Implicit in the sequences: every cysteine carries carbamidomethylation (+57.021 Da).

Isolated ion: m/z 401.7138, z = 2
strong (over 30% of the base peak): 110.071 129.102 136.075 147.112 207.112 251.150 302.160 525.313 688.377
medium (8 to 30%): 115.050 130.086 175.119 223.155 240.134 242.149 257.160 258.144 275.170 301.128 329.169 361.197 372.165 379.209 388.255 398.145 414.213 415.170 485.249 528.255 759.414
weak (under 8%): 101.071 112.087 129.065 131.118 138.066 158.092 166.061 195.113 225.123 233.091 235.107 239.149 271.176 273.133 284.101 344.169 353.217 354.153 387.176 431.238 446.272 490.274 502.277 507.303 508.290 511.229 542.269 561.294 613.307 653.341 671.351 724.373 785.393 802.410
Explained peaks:
147.112,y1
388.255,y4
525.313,y5
688.377,y6
115.050,b1
415.170,b3
129.102,y1-H2O
130.086,y1-NH3
508.290,y5-NH3
671.351,y6-NH3
387.176,a3
101.071,AG-CO internal
129.065,AG internal
242.149,AGL internal
273.133,YH-CO internal
301.128,YH internal
372.165,YHA internal
379.209,HAGL internal
110.071,imm(H)
136.075,imm(Y)
Best hit: (carb)-AYHAGLK [high, 90%]
Chemical formula: C36H55N11O10 | Calculated monoisotopic mass: 801.4133 Da | Matched intensity: 58% | Cleavages seen: 4 of 6 | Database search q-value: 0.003 | Protein: ATP-dependent DNA helicase Q5 (RECQL5, O94762) | Taxon: Homo sapiens | Measured neutral mass: 801.413 Da

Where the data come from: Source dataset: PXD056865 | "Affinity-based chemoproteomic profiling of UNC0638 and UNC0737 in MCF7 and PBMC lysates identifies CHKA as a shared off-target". The material is from Homo sapiens. Sample conditions: strain: peripheral blood mononuclear cells; material: whole cell lysate; extract: affinity pull-down on immobilised UNC0965 (biotinylated UNC0638). The sample was digested using trypsin. Instrument = Q Exactive. Multiply charged fragments may be listed at their singly charged m/z, since the data were charge-deconvoluted.